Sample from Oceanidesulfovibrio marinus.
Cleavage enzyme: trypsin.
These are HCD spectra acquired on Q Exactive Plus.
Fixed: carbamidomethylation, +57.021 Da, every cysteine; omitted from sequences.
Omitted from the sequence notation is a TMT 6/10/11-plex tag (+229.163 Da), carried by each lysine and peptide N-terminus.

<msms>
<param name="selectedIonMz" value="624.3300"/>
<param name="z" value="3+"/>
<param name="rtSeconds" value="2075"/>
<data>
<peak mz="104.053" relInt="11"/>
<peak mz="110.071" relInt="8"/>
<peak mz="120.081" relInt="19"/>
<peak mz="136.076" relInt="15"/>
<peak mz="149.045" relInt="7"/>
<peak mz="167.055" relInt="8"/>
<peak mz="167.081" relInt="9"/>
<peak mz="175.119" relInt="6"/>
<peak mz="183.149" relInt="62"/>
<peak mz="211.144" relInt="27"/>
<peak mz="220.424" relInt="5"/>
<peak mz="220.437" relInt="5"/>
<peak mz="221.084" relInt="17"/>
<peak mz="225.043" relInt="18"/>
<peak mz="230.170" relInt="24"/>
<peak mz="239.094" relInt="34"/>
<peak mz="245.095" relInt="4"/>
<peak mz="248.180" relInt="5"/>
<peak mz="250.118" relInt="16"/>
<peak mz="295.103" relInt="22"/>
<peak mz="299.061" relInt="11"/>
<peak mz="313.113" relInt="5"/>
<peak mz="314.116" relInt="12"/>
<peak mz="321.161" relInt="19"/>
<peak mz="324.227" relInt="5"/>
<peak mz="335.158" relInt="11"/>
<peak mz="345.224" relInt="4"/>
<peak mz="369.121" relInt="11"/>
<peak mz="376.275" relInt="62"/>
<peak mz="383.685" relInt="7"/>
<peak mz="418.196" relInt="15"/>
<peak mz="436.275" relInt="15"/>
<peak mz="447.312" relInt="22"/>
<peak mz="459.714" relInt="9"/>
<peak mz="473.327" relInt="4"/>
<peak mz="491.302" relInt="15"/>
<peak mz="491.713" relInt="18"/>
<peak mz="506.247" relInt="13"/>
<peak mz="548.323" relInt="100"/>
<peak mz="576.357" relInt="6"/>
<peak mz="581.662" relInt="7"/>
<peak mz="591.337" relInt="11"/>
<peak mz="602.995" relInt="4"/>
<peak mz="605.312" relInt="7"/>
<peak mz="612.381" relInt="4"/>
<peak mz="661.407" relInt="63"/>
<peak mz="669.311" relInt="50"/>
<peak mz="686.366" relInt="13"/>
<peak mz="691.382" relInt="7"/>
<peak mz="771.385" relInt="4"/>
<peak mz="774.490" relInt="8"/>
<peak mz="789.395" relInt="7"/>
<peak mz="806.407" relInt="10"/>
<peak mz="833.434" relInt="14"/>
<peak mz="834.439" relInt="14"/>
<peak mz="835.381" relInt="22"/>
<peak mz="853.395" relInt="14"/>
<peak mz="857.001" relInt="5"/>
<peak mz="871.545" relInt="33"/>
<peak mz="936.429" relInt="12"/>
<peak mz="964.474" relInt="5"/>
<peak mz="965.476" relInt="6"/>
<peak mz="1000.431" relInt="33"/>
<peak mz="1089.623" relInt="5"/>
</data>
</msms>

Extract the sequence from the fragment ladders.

The neutral mass calculated from the precursor m/z 624.3300 and charge 3+ is 1869.968 Da.

y ions: C-terminus first, starting mass water plus a proton (19.018):
y1 376.275: +357.257 = K(+229.16)
y2 491.302: +115.027 = D
y3 548.323: +57.021 = G
y4 661.407: +113.084 = L/I
y5 774.490: +113.083 = L/I
y6 871.545: +97.055 = P
The last y ion falls 999.43 short of MH+, which corresponds to an open gap

b-ion series, N-terminus onward, starting at 1.007 (a proton):
b2 506.247: +505.240 = a gap that fits E + M(+15.99), after taking off the terminal +229.16 (order open)
b3 669.311: +163.064 = Y
b5 853.395: +184.084 = a gap that fits P + S (order open)
b6 1000.431: +147.036 = M(+15.99)

These singly charged ions give only part of the sequence: [505.240 Da]Y[184.084 Da]M[+15.9949]PLLGDK. L is written for L/I.

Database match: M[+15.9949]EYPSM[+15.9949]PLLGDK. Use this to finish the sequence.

505.240 Da is [+229.1629]-M[+15.9949]E, whose residues add up to 505.241.
184.084 Da is PS, whose residues add up to 184.085.
Total: 1869.962 Da calculated, 1869.968 Da from the precursor.

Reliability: near certain
Peak annotations:
ion	m/z
immonium M	104.053
immonium Y	136.076
int. PL-CO	183.149
int. PL	211.144
intact tag	230.170
int. M[+15.9949]P	245.095
int. PLL	324.227
y1+	376.275
y6++	436.275
y2+	491.302
b2+	506.247
y3+	548.323
precursor-CH4SO+++	602.995
b3-CH4SO+	605.312
y4+	661.407
b3+	669.311
y5+	774.490
b5-CH4SO+	789.395
b5-H2O+	835.381
b5+	853.395
y6+	871.545
b6-CH4SO+	936.429
b6+	1000.431
Likely interfering peptide: NNVEFMVDDEAK, 3+, precursor 623.66. Ions: y2+ 447.312, y3+ 576.357, b4+ 686.366, y4+ 691.382, y5+ 806.407, b5+ 833.434, b6+ 964.474